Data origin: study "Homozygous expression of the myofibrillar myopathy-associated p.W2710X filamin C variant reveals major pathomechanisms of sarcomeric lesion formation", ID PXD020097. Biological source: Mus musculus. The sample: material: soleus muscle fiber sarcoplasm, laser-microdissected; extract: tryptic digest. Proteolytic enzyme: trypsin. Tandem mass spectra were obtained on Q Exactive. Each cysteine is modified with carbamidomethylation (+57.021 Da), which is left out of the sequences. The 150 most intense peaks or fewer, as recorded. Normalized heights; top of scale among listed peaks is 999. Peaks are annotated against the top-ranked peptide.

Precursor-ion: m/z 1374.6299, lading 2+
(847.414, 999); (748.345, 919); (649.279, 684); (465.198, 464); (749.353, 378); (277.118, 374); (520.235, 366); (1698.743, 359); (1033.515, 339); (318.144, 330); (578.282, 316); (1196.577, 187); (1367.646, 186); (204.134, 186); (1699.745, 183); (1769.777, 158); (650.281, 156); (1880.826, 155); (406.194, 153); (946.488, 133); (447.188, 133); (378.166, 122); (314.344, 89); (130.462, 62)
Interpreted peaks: y2 +GK (204.13) | y4 +SD (406.19) | y5 +N (520.24) | y6 +E (649.28) | y7 +V (748.35) | y8 +V (847.41) | y9 +V (946.49) | y10 +S (1033.52) | y11 +Y (1196.58) | y13 +GN (1367.65) | y16 +SDE (1698.74) | y17 +A (1769.78) | b4 (465.20) | b5 +I (578.28) | y18-17 (1880.83) | b3-18 (318.14) | b4-18 (447.19) | FE internal (277.12) | TFE internal (378.17) | y6 isotope (650.28) | y7 isotope (749.35) | y16 isotope (1699.75)
Potential peptides:
- STFEISSVQASDEGNYSVVVENSDGK (high, 99%)
PTMs: none | Elemental formula: C115H178N30O48 | Monoisotopic mass: 2747.2410 Da | Precursor error: +1.6 ppm | Bonds covered: 14 of 25 | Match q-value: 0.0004 | Species: Mus musculus